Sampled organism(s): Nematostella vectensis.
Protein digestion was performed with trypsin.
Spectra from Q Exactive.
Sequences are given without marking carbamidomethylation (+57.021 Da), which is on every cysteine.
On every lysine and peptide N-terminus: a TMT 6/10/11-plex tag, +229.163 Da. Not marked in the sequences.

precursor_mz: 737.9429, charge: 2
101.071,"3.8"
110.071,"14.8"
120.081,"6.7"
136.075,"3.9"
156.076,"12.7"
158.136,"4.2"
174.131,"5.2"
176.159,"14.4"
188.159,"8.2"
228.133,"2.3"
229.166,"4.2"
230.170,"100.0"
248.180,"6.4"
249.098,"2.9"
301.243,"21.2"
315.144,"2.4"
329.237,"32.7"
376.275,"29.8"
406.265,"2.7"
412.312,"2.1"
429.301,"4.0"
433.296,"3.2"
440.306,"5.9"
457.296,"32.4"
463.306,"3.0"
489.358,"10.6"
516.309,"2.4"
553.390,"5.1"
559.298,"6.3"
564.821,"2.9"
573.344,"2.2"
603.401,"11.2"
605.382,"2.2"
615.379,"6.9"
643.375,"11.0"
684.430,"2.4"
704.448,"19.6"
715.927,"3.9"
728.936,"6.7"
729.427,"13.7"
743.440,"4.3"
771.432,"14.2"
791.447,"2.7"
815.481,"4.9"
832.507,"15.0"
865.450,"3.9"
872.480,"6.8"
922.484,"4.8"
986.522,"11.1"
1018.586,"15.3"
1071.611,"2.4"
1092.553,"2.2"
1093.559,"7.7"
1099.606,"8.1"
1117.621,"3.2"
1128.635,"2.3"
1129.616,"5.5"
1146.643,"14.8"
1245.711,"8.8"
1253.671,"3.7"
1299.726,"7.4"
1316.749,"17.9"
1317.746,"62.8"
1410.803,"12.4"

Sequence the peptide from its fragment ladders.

The 2+ precursor at m/z 737.9429 corresponds to a neutral mass of 1473.871 Da.

y ladder, read from the C-terminal end, beginning with water plus a proton (19.018):
y1 376.275: +357.257 = K(+229.16)
y2 489.358: +113.083 = L/I
y3 603.401: +114.043 = N
y4 704.448: +101.047 = T
y5 832.507: +128.059 = Q
y6 1018.586: +186.079 = W
y7 1146.643: +128.057 = Q
Going from the last y ion to the whole peptide (MH+): 328.24 = V with the terminal +229.16

b-ion series, N-terminus onward, starting at 1.007 (a proton):
b1 329.237: +328.230 = V with the terminal +229.16
b2 457.296: +128.059 = Q
b3 643.375: +186.079 = W
b4 771.432: +128.057 = Q
b5 872.480: +101.048 = T
b6 986.522: +114.042 = N
b7 1099.606: +113.084 = L/I
Interval from the last b ion to the full peptide (MH+ less H2O): 357.26 = K(+229.16)

We match the spectrum to VQWQTNLK, calculated mass 1473.871 Da. The ladders do not distinguish L from I.

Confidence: 99%
What each peak is: 376.28 is y1, 489.36 is y2, 603.40 is y3, 704.45 is y4, 832.51 is y5, 1018.59 is y6, 1146.64 is y7, 329.24 is b1, 457.30 is b2, 643.38 is b3, 771.43 is b4, 872.48 is b5, 986.52 is b6, 1099.61 is b7, 815.48 is y5-NH3, 1128.64 is y7-H2O, 1129.62 is y7-NH3, 564.82 is y7-H2O^2+, 301.24 is a1, 429.30 is a2, 615.38 is a3, 743.44 is a4, 1071.61 is a7, 728.94 is parent-H2O^2+, 729.43 is parent-NH3^2+, 228.13 is int NL, 315.14 is int QW, 101.07 is imm Q, 230.17 is tag ion